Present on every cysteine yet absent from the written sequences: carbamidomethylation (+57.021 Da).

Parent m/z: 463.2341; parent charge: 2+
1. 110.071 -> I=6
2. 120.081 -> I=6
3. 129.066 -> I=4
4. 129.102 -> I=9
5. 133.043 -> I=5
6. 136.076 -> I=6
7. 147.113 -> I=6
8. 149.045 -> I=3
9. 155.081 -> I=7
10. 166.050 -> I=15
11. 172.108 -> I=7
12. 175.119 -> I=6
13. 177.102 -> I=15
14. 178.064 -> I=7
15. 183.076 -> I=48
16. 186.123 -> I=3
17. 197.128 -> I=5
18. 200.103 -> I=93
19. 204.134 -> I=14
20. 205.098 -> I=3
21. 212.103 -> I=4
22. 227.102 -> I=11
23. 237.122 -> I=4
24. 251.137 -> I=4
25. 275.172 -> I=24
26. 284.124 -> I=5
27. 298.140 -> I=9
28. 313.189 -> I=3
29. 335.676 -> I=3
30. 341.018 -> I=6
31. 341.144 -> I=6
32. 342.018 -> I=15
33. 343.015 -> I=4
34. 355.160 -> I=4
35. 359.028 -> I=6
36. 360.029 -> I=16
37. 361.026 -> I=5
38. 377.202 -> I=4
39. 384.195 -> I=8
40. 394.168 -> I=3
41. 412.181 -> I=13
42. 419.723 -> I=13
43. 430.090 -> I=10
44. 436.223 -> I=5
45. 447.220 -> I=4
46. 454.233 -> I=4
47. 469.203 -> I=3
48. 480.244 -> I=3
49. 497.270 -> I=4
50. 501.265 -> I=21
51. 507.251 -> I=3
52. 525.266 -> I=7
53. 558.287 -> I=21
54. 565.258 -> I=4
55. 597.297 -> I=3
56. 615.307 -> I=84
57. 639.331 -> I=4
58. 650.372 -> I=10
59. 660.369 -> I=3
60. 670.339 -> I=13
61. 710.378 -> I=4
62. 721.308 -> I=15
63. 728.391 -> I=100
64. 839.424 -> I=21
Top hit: TGPPHNFR
Confidence in the match: fairly high, 90%
Precursor mass error: -3.2 ppm
Share of listed intensity explained: 6%
Bond coverage: 4 of 7
Measured neutral mass: 924.454 Da
Residues whose order the peaks leave open: T1-G2, P4-H5, N6-F7
Peak identities:
1. 110.071 -> I=6 imm H
2. 120.081 -> I=6 imm F
3. 129.066 -> I=4 unknown
4. 129.102 -> I=9 unknown
5. 133.043 -> I=5 unknown
6. 136.076 -> I=6 unknown
7. 147.113 -> I=6 unknown
8. 149.045 -> I=3 unknown
9. 155.081 -> I=7 unknown
10. 166.050 -> I=15 unknown
11. 172.108 -> I=7 unknown
12. 175.119 -> I=6 y1
13. 177.102 -> I=15 unknown
14. 178.064 -> I=7 unknown
15. 183.076 -> I=48 unknown
16. 186.123 -> I=3 unknown
17. 197.128 -> I=5 unknown
18. 200.103 -> I=93 unknown
19. 204.134 -> I=14 unknown
20. 205.098 -> I=3 unknown
21. 212.103 -> I=4 unknown
22. 227.102 -> I=11 unknown
23. 237.122 -> I=4 unknown
24. 251.137 -> I=4 unknown
25. 275.172 -> I=24 unknown
26. 284.124 -> I=5 unknown
27. 298.140 -> I=9 unknown
28. 313.189 -> I=3 unknown
29. 335.676 -> I=3 y5++
30. 341.018 -> I=6 unknown
31. 341.144 -> I=6 unknown
32. 342.018 -> I=15 unknown
33. 343.015 -> I=4 unknown
34. 355.160 -> I=4 unknown
35. 359.028 -> I=6 unknown
36. 360.029 -> I=16 unknown
37. 361.026 -> I=5 unknown
38. 377.202 -> I=4 unknown
39. 384.195 -> I=8 y6++
40. 394.168 -> I=3 unknown
41. 412.181 -> I=13 unknown
42. 419.723 -> I=13 unknown
43. 430.090 -> I=10 unknown
44. 436.223 -> I=5 y3
45. 447.220 -> I=4 unknown
46. 454.233 -> I=4 prec-H2O++
47. 469.203 -> I=3 unknown
48. 480.244 -> I=3 unknown
49. 497.270 -> I=4 unknown
50. 501.265 -> I=21 unknown
51. 507.251 -> I=3 unknown
52. 525.266 -> I=7 unknown
53. 558.287 -> I=21 unknown
54. 565.258 -> I=4 unknown
55. 597.297 -> I=3 unknown
56. 615.307 -> I=84 unknown
57. 639.331 -> I=4 unknown
58. 650.372 -> I=10 unknown
59. 660.369 -> I=3 unknown
60. 670.339 -> I=13 y5
61. 710.378 -> I=4 unknown
62. 721.308 -> I=15 unknown
63. 728.391 -> I=100 unknown
64. 839.424 -> I=21 unknown

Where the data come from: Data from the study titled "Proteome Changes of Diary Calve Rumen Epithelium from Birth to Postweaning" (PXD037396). The sample material stems from Bos taurus. The peptides result from digestion with trypsin. Fragmentation: HCD; instrument: Q Exactive HF.